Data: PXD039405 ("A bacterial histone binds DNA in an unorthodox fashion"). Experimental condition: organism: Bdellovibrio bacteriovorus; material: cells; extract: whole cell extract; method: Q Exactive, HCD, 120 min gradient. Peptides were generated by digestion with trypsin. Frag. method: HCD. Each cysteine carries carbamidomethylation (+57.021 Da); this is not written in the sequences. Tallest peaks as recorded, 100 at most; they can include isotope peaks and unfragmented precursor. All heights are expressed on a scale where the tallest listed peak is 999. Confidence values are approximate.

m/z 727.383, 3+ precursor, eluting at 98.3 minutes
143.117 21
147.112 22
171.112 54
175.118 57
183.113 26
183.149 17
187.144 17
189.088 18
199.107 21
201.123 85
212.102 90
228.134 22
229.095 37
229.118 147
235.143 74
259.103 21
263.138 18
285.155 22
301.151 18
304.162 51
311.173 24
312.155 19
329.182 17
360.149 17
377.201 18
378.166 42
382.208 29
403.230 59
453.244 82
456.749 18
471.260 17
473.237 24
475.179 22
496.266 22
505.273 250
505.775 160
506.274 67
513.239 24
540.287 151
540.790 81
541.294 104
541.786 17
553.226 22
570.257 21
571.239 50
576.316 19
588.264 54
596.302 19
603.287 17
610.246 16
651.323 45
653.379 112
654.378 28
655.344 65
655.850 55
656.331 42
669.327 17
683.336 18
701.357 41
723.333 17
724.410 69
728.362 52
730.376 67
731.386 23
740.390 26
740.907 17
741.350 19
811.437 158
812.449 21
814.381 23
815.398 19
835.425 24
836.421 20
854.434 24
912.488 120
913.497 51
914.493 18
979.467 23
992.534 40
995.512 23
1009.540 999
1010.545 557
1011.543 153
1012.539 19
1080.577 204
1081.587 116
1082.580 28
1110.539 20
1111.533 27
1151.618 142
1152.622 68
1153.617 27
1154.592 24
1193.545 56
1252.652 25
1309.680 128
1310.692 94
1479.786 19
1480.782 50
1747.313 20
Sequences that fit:
1) IDTSGNLGLGTAAPTSALHVER: very strong, 99%
Matched intensity: 77% | Bonds covered: 16 of 21 | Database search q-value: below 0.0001
Peak annotations: y1 (175.118); y2 (304.162); y3 (403.230); y4 (540.287); y5 (653.379); y6 (724.410); y7 (811.437); y8 (912.488); y8^2 (456.749); y9 (1009.540); y9^2 (505.273); y10 (1080.577); y11 (1151.618); y11^2 (576.316); y12 (1252.652); y13 (1309.680); y13^2 (655.344); y15 (1479.786); y15^2 (740.390); b2 (229.118); b6 (588.264); b7 (701.357); y9-H2O^2 (496.266); b3-H2O (312.155); b6-H2O (570.257); b6-NH3 (571.239); b7-H2O (683.336); b8-NH3 (741.350); b9-NH3 (854.434); a2 (201.123); internal LG-CO (143.117); internal LG (171.112); internal TS (189.088); internal PT (199.107); internal NL (228.134); internal SGN (259.103); internal GNL (285.155); internal GTAA (301.151); internal GLGT (329.182); internal TSGN (360.149); y9^2 M+1 (505.775); y9^2 M+2 (506.274); y4 M+1 (541.294); y5 M+1 (654.378); y13^2 M+1 (655.850); y8 M+1 (913.497); y8 M+2 (914.493); y9 M+1 (1010.545); y9 M+2 (1011.543); y9 M+3 (1012.539); y10 M+1 (1081.587); y11 M+1 (1152.622); y11 M+2 (1153.617); y13 M+1 (1310.692)